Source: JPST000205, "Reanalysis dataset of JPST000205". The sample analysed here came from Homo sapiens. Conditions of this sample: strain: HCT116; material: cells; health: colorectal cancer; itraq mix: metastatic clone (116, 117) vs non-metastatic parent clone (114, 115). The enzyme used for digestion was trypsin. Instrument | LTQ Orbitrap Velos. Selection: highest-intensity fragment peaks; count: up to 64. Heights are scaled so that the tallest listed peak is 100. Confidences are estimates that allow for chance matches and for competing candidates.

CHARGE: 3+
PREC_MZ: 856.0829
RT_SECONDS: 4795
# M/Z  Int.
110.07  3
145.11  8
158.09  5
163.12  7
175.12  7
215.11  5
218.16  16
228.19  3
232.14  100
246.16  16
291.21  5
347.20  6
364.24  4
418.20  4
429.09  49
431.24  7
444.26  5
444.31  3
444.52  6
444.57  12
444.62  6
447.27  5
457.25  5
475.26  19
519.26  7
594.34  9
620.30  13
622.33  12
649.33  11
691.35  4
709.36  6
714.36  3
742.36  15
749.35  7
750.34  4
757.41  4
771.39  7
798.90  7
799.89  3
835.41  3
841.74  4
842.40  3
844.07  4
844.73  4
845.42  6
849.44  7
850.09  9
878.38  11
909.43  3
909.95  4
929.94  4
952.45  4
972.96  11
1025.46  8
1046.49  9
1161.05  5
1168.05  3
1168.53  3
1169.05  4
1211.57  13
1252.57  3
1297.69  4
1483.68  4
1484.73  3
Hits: {"(+144.10)-TTQFSC(+57.02)TLGEK(+144.10)FEETTADGR": "99%"}
Molecular formula: C103[13C]6H172N28[15N]2O39S
Protein match: Fatty acid-binding protein 5 (FABP5, Q01469)
Taxon: Homo sapiens
Measured neutral mass: 2565.227 Da
Fragment ions:
m/z 232.14: y2
m/z 475.26: b3
m/z 218.16: a1
m/z 246.16: b1
m/z 742.36: y12++
m/z 620.30: y6
m/z 622.33: b4
m/z 878.38: y8
m/z 649.33: y10++
m/z 972.96: y16++
m/z 1046.49: y17++
m/z 850.09: precursor-H2O+++
m/z 594.34: a4
m/z 145.11: intact tag
m/z 1025.46: y9
m/z 849.44: y14++
m/z 798.90: y13++
m/z 771.39: b11++
m/z 749.35: y7
m/z 175.12: y1
m/z 519.26: y5
m/z 347.20: b2
m/z 709.36: b5
m/z 158.09: y1-NH3
m/z 215.11: y2-NH3
m/z 457.25: b3-H2O
m/z 447.27: a3
m/z 1161.05: y19++
m/z 418.20: y4
m/z 691.35: b5-H2O
m/z 1252.57: b10-NH3
m/z 1168.05: b18++